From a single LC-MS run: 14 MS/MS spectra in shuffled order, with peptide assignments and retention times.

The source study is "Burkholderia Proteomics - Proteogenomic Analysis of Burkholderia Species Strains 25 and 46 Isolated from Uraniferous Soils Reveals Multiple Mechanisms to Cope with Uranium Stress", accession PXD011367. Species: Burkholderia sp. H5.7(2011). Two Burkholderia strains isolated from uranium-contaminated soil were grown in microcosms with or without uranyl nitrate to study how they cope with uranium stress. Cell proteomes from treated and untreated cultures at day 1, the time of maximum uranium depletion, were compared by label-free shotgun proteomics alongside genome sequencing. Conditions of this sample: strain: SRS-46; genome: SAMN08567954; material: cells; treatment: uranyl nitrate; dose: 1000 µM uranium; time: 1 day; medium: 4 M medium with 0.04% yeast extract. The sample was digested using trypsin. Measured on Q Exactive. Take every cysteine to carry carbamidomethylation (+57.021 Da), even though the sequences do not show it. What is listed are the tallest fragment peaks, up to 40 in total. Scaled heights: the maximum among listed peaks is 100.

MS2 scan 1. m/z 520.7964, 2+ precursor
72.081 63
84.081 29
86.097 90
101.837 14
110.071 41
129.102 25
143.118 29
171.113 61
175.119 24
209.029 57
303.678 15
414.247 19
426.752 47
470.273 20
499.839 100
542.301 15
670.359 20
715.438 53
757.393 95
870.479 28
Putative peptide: VALSQQAAPR
Match confidence: 0.99
Ions assigned: {"72.081": "V immonium", "86.097": "L/I immonium", "143.118": "a2", "171.113": "b2", "175.119": "y1", "414.247": "y4", "542.301": "y5", "670.359": "y6", "757.393": "y7", "870.479": "y8"}
RT: 24.6 min

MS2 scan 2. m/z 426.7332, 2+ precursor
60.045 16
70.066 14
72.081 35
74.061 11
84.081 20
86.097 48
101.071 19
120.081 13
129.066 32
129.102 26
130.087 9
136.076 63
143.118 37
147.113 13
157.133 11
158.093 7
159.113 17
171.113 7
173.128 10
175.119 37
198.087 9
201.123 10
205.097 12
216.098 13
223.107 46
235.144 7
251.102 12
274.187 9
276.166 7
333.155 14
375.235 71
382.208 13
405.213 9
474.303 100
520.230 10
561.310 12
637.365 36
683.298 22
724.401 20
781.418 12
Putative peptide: AGSYVTVR
Match confidence: 0.99
Ions assigned: {"60.045": "S immonium", "72.081": "V immonium", "74.061": "T immonium", "101.071": "a2", "129.066": "b2", "136.076": "Y immonium", "158.093": "y1-NH3", "173.128": "internal-VT-CO", "175.119": "y1", "198.087": "b3-H2O", "201.123": "internal-VT", "216.098": "b3", "223.107": "internal-SY-CO", "251.102": "internal-SY", "274.187": "y2", "375.235": "y3", "382.208": "y7-H2O(2+)", "474.303": "y4", "637.365": "y5", "724.401": "y6", "781.418": "y7"}
RT: 23.8 min

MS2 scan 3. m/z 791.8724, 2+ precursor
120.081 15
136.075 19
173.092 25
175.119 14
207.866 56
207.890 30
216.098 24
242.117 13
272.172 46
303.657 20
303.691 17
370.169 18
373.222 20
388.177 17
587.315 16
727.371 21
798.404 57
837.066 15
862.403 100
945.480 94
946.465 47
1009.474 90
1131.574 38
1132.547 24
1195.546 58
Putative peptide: ATSQWFAGM(ox)DVTPR
Match confidence: 0.99
Ions assigned: {"120.081": "F immonium", "173.092": "b2", "175.119": "y1", "216.098": "internal-SQ", "242.117": "b3-H2O", "272.172": "y2", "370.169": "b4-H2O", "373.222": "y3", "388.177": "b4", "587.315": "y5", "727.371": "y7-CH4SO", "798.404": "y8-CH4SO", "862.403": "y8", "945.480": "y9-CH4SO", "1009.474": "y9", "1195.546": "y10"}
RT: 37.9 min

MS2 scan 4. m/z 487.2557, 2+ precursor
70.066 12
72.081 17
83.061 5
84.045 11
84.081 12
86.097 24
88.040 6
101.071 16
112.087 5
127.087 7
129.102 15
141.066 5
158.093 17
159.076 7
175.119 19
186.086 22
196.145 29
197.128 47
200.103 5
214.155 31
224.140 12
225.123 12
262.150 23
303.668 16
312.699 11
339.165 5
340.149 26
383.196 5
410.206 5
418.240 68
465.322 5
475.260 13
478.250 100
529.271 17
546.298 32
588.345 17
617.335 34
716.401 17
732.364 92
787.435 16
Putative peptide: QLDAQGVSR
Match confidence: 0.99
Ions assigned: {"72.081": "V immonium", "84.045": "Q-NH3 immonium", "86.097": "L/I immonium", "88.040": "D immonium", "101.071": "a1", "112.087": "R-NH3 immonium", "158.093": "y1-NH3", "175.119": "y1", "200.103": "internal-AQ", "214.155": "a2", "224.140": "b2-H2O", "225.123": "b2-NH3", "262.150": "y2", "339.165": "b3-H2O", "340.149": "b3-NH3", "410.206": "b4-H2O", "418.240": "y4", "478.250": "p-H2O(2+)", "529.271": "y5-NH3", "546.298": "y5", "617.335": "y6", "732.364": "y7"}
Probably mixed in: NAAQLSAAAR/2 at m/z 486.77, with b2 186.086, y5 475.260, y6 588.345, y7 716.401, y8 787.435
RT: 22.9 min

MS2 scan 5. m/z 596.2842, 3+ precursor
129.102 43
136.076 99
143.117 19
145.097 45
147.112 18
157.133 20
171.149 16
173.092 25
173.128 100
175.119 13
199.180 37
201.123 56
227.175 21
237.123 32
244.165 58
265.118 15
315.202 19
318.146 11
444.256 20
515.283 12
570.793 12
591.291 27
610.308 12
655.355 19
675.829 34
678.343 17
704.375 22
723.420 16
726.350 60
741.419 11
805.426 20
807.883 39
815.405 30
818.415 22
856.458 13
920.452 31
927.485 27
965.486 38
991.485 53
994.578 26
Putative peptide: ATYTMEFKHYAEAPK
Match confidence: 0.99
Ions assigned: {"129.102": "y1-H2O", "136.076": "Y immonium", "145.097": "a2", "147.112": "y1", "173.092": "b2", "244.165": "y2", "315.202": "y3", "318.146": "b3-H2O", "515.283": "y5", "610.308": "y10(2+)", "675.829": "y11(2+)", "678.343": "y6", "726.350": "y12(2+)", "807.883": "y13(2+)", "815.405": "y7"}
Probably mixed in: SLADTLM(ox)APTR/2 at m/z 596.31, with y1 175.119, b2 201.123, y4 444.256, y5 591.291, y6 704.375, y7 805.426, y8 920.452, y9 991.485
RT: 33.7 min

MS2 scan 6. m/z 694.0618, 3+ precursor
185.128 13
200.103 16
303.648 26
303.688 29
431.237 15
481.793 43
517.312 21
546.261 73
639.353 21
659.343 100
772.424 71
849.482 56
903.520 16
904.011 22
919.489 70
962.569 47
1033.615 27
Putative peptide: GATGRPVPLLAQFLIDRAGQ
Match confidence: 0.99
Ions assigned: {"185.128": "internal-LA", "200.103": "internal-AQ", "431.237": "y4", "481.793": "b10(2+)", "517.312": "b11(2+)", "546.261": "y5", "639.353": "b7", "659.343": "y6", "772.424": "y7", "849.482": "b9", "903.520": "b17(2+)", "919.489": "y8", "962.569": "b10", "1033.615": "b11"}
RT: 56.2 min

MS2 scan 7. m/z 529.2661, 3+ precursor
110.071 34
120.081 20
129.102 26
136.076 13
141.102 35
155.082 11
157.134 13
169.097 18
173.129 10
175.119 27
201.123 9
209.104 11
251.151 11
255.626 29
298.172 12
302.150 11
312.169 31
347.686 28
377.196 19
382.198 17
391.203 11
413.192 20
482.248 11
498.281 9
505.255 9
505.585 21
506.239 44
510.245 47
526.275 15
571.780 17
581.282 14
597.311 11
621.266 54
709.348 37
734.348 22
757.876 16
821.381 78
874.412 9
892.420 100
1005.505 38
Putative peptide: APGFAHLASLDEMAR
Match confidence: 0.99
Ions assigned: {"110.071": "H immonium", "120.081": "F immonium", "141.102": "a2", "155.082": "internal-PG", "169.097": "b2", "173.129": "internal-SL-CO", "175.119": "y1", "201.123": "internal-SL", "209.104": "internal-AH", "251.151": "internal-HL", "302.150": "internal-PGF", "347.686": "b7(2+)", "377.196": "y3", "413.192": "internal-GFAH", "505.585": "y14(3+)", "506.239": "y4", "510.245": "internal-PGFAH", "571.780": "y10(2+)", "581.282": "b6", "621.266": "y5", "709.348": "y13(2+)", "734.348": "y6", "757.876": "y14(2+)", "821.381": "y7", "874.412": "y8-H2O", "892.420": "y8", "1005.505": "y9"}
RT: 42.0 min

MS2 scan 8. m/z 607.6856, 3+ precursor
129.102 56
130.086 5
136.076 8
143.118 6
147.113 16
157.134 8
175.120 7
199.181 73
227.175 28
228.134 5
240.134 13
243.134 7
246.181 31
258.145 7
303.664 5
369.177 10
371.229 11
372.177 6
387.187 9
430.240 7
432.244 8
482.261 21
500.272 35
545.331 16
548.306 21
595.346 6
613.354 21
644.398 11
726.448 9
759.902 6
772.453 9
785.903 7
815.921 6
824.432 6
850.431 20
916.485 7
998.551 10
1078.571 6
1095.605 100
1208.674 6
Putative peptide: ILEEKIPPEQVIADVK
Match confidence: 0.99
Ions assigned: {"129.102": "y1-H2O", "130.086": "y1-NH3", "147.113": "y1", "199.181": "a2", "227.175": "b2", "228.134": "internal-QV", "240.134": "internal-EK-H2O", "243.134": "internal-LE", "246.181": "y2", "258.145": "internal-EK", "369.177": "internal-EEK-H2O", "371.229": "internal-EKI", "372.177": "internal-LEE", "387.187": "internal-EEK", "432.244": "y4", "500.272": "internal-LEEK", "545.331": "y5", "548.306": "y10(2+)", "595.346": "b5-H2O", "613.354": "b5", "644.398": "y6", "772.453": "y7", "998.551": "y9", "1078.571": "y10-NH3", "1095.605": "y10"}
RT: 39.8 min

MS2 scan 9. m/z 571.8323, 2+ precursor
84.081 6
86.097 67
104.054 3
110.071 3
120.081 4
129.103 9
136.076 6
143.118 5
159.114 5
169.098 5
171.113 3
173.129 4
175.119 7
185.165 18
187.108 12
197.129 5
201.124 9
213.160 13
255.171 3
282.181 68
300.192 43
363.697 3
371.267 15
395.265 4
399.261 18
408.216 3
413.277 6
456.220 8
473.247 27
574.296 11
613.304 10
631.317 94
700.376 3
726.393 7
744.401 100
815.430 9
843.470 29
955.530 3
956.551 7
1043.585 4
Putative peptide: VSLVIGTPGGSR
Match confidence: 0.99
Ions assigned: {"86.097": "L/I immonium", "143.118": "internal-IG-CO", "159.114": "a2", "169.098": "b2-H2O", "171.113": "internal-IG", "173.129": "internal-SL-CO", "175.119": "y1", "185.165": "internal-LV-CO", "187.108": "b2", "201.124": "internal-SL", "213.160": "internal-LV", "282.181": "b3-H2O", "300.192": "b3", "363.697": "y8-H2O(2+)", "371.267": "a4", "399.261": "b4", "413.277": "internal-SLVI", "456.220": "y5-NH3", "473.247": "y5", "574.296": "y6", "613.304": "y7-H2O", "631.317": "y7", "726.393": "y8-H2O", "744.401": "y8", "843.470": "y9", "956.551": "y10", "1043.585": "y11"}
RT: 34.2 min

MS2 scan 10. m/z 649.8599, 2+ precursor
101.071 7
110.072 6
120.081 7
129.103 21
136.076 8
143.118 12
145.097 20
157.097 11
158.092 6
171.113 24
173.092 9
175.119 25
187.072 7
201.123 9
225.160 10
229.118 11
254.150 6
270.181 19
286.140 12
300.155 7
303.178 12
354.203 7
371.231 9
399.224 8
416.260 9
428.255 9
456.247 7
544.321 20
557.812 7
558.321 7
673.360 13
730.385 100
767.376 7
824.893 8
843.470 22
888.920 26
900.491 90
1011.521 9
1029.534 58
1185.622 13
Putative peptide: LGVEGLGEQLQR
Match confidence: 0.99
Ions assigned: {"101.071": "Q immonium", "129.103": "internal-GV-CO", "143.118": "a2", "157.097": "internal-GV", "158.092": "y1-NH3", "171.113": "b2", "175.119": "y1", "187.072": "internal-EG", "201.123": "internal-VE-CO", "229.118": "internal-VE", "270.181": "b3", "286.140": "internal-GVE", "300.155": "internal-EGL", "303.178": "y2", "371.231": "a4", "399.224": "b4", "416.260": "y3", "456.247": "b5", "544.321": "y4", "673.360": "y5", "730.385": "y6", "843.470": "y7", "900.491": "y8", "1011.521": "y9-H2O", "1029.534": "y9", "1185.622": "y11"}
RT: 37.2 min

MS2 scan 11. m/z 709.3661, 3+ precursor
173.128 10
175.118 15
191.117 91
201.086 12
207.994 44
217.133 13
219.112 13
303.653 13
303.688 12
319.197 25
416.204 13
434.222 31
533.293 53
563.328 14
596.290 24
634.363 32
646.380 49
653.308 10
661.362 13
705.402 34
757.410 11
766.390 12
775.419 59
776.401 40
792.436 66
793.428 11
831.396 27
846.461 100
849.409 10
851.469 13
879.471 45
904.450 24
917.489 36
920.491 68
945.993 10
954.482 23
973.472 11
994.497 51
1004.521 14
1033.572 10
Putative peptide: AFDYRLIDQSAAEIVDTAK
Match confidence: 0.99
Ions assigned: {"191.117": "a2", "201.086": "internal-AE", "219.112": "b2", "319.197": "y3", "434.222": "y4", "533.293": "y5", "596.290": "b10-H2O(2+)", "646.380": "y6", "653.308": "b5", "757.410": "y7-H2O", "766.390": "b6", "775.419": "y7", "846.461": "y8", "879.471": "b7", "904.450": "b16(2+)", "917.489": "y9", "945.993": "y17-NH3(2+)", "954.482": "y17(2+)", "994.497": "b8", "1004.521": "y10"}
RT: 51.9 min

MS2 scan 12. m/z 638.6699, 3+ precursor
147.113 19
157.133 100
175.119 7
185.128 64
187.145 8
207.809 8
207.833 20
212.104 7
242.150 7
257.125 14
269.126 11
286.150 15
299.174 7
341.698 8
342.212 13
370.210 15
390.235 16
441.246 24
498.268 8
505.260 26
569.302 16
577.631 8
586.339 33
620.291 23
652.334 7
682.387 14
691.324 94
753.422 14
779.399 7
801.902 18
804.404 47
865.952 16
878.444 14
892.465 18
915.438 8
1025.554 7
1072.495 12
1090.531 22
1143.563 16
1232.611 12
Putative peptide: ALAGGALQAAGTQIADDGSVK
Match confidence: 0.98
Ions assigned: {"147.113": "y1", "157.133": "a2", "185.128": "b2", "242.150": "internal-LQ", "257.125": "internal-AGGA", "342.212": "a5", "370.210": "b5", "390.235": "y4", "441.246": "b6", "505.260": "y5", "620.291": "y6", "682.387": "b8", "691.324": "y7", "753.422": "b9", "804.404": "y8", "915.438": "y9-NH3", "1090.531": "y11", "1143.563": "y12-H2O", "1232.611": "y13"}
RT: 40.3 min

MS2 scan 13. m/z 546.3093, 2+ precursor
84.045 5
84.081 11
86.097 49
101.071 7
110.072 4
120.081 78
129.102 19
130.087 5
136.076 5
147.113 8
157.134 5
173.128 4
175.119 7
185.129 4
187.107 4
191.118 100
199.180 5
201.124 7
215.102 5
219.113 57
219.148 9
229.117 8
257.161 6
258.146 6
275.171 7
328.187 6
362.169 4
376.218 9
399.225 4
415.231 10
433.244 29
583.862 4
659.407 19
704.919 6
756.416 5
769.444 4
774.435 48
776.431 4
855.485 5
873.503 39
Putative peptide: AFVDLLGTQK
Match confidence: 0.99
Ions assigned: {"84.045": "Q-NH3 immonium", "84.081": "K-NH3 immonium", "86.097": "L/I immonium", "101.071": "Q immonium", "120.081": "F immonium", "129.102": "y1-H2O", "130.087": "y1-NH3", "147.113": "y1", "187.107": "internal-VD-CO", "191.118": "a2", "201.124": "internal-DL-CO", "215.102": "internal-VD", "219.113": "b2", "229.117": "internal-DL", "257.161": "y2-H2O", "258.146": "y2-NH3", "275.171": "y2", "328.187": "internal-VDL", "362.169": "internal-FVD", "376.218": "y3", "399.225": "internal-DLLG", "415.231": "y4-H2O", "433.244": "y4", "659.407": "y6", "774.435": "y7", "855.485": "y8-H2O", "873.503": "y8"}
RT: 41.2 min

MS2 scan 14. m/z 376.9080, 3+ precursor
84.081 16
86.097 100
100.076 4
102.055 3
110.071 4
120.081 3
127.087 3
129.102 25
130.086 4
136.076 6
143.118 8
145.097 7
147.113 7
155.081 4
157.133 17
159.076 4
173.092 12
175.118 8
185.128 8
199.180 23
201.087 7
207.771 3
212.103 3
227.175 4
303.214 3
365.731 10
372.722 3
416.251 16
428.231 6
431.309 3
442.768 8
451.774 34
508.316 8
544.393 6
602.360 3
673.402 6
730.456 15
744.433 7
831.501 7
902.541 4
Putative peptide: IIATGELKRK
Match confidence: 0.99
Ions assigned: {"84.081": "K-NH3 immonium", "86.097": "L/I immonium", "102.055": "E immonium", "129.102": "y1-H2O", "130.086": "y1-NH3", "145.097": "internal-AT-CO", "147.113": "y1", "155.081": "internal-AT-H2O", "157.133": "internal-IA-CO", "159.076": "internal-TG", "173.092": "internal-AT", "185.128": "internal-IA", "199.180": "a2", "227.175": "b2", "303.214": "y2", "365.731": "y6(2+)", "416.251": "y7(2+)", "431.309": "y3", "442.768": "y8-H2O(2+)", "451.774": "y8(2+)", "508.316": "y9(2+)", "544.393": "y4", "730.456": "y6", "831.501": "y7", "902.541": "y8"}
RT: 23.6 min